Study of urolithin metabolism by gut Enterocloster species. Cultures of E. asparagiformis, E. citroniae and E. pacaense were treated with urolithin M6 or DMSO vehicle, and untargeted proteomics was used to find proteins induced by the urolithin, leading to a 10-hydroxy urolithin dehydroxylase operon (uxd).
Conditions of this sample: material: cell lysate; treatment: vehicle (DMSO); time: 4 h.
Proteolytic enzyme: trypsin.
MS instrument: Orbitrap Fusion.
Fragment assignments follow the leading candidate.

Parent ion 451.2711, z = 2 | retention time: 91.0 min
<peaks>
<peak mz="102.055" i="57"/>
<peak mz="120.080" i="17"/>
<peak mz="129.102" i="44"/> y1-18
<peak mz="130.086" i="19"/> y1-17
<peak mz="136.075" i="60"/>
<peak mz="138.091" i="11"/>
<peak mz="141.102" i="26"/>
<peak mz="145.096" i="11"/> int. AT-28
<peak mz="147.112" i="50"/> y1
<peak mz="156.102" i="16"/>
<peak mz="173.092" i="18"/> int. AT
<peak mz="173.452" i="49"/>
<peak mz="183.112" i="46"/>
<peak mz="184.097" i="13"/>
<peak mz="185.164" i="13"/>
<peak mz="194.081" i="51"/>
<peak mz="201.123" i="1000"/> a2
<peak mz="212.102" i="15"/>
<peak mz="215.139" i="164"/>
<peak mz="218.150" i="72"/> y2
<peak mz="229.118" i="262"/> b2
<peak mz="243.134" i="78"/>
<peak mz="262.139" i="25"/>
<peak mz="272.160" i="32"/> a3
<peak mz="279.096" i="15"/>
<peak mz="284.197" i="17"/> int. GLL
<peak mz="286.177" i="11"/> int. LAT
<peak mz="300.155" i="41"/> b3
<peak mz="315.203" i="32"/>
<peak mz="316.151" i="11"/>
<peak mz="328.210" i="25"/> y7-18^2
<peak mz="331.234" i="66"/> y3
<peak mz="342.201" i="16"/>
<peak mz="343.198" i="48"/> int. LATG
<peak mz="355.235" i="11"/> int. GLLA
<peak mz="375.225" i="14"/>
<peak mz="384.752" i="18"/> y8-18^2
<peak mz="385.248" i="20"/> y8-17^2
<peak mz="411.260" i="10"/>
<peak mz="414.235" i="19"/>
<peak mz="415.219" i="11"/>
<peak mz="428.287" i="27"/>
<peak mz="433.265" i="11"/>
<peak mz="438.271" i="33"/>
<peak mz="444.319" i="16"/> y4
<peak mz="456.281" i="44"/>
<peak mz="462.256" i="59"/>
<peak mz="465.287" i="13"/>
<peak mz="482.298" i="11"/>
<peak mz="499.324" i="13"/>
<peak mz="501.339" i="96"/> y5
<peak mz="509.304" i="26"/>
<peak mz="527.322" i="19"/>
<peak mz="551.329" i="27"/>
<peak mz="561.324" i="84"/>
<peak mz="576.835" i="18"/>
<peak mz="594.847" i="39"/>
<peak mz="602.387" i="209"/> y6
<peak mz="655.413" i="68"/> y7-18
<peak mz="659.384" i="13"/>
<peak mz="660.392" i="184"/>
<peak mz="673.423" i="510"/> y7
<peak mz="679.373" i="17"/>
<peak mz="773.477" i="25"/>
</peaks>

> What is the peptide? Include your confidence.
{"DLATGLLAK": 0.99}

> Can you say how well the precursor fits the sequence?
m/z (calc) = 451.2713; error = -0.4 ppm.